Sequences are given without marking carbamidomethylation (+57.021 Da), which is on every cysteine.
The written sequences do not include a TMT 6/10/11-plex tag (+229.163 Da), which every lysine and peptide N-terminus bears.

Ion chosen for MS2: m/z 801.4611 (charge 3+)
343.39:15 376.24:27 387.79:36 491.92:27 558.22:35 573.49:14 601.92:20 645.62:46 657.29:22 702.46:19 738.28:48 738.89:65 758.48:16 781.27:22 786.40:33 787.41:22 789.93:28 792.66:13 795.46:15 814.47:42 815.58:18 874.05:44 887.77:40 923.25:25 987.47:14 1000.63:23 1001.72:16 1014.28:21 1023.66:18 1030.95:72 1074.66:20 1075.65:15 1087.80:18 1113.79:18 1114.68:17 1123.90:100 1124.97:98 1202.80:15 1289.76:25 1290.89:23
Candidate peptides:
- LSQVETLISGAGGADEIRK (0.99)
Elemental formula: C98[13C]8H182N26[15N]2O34 | Precursor mass error: +1.3 ppm | Explained intensity: 50% | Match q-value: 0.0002 | Source protein: Uncharacterized protein (PAPYR_3173, A0ABQ8US47) | Protein's organism: Paratrimastix pyriformis | Measured neutral mass: 2401.361 Da | Residues whose order the peaks leave open: G12-D15, E16-R18
Assigned peaks: 343.39 (b(1)), 376.24 (y(1)), 387.79 (y(4)^2+), 558.22 (b(3)), 573.49 (y(9)^2+), 601.92 (y(10)^2+), 645.62 (y(3) or y(11)^2+), 657.29 (b(4)), 758.48 (y(13)^2+ or a(5)), 786.40 (b(5)), 795.46 (p-H2O^3+), 887.77 (b(6)), 923.25 (y(16)^2+), 987.47 (y(17)^2+), 1000.63 (b(7)), 1001.72 (b(7) isotope), 1014.28 (b(18)^2+), 1030.95 (y(18)^2+), 1074.66 (y(8)), 1075.65 (y(8) isotope), 1113.79 (b(8)), 1202.80 (y(10)), 1289.76 (y(11)), 1290.89 (y(11) isotope)

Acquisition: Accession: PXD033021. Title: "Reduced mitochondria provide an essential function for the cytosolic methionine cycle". organism=Paratrimastix pyriformis. Sample details: material: cells; tmt channels: differential centrifugation subcellular fractions (LOPIT). The peptides result from digestion with trypsin. How were the spectra acquired? On Orbitrap Fusion, using CID. The fragment scans are low resolution (about ±0.5 m/z).